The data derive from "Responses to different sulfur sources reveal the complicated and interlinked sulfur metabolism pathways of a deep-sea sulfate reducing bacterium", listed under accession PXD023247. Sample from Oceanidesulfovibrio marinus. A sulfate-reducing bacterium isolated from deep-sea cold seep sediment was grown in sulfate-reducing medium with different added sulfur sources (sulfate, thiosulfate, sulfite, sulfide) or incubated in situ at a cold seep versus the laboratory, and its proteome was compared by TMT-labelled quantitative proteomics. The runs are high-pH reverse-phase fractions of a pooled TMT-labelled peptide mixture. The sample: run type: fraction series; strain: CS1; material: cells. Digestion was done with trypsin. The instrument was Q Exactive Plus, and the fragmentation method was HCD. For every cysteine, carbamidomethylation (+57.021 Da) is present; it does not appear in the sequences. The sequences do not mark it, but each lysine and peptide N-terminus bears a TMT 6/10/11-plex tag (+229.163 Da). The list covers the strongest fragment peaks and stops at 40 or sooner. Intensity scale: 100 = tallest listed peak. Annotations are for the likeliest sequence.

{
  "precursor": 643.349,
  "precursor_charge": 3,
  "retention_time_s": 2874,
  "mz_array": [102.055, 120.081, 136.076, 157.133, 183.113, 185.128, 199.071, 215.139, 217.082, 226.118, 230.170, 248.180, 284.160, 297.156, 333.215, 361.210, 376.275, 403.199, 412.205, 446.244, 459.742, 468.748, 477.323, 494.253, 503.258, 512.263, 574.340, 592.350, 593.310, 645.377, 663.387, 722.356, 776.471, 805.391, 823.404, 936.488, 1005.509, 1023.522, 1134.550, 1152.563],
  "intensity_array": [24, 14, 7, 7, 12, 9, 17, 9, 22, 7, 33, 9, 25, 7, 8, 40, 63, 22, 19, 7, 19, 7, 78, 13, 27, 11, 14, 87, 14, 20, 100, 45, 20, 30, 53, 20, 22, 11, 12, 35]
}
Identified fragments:
- y1 +K, 376.275
- y2 +T, 477.323
- y3 +D, 592.350
- y4 +A, 663.387
- y5 +I, 776.471
- b2 +DT, 446.244
- b3 +F, 593.310
- b4 +E, 722.356
- b5 +T, 823.404
- b6 +L, 936.488
- b7 +S, 1023.522
- b8 +E, 1152.563
- y3-H2O, 574.340
- y4-H2O, 645.377
- b5-H2O, 805.391
- b7-H2O, 1005.509
- b8-H2O, 1134.550
- internal-IA-CO, 157.133
- internal-IA, 185.128
- internal-SE-H2O, 199.071
- internal-TL, 215.139
- internal-SE, 217.082
- imm. E, 102.055
- imm. F, 120.081
- cleaved tag, 230.170
Candidates, best first:
  DTFETLSEIADTK, probability 99%
Chemical formula: C79[13C]8H140N16[15N]2O30
Theoretical neutral mass: 1927.0192 Da
Share of listed intensity explained: 77%
Organism: Oceanidesulfovibrio marinus
Precursor neutral mass: 1927.025 Da
Order not shown by the fragments: D1-T2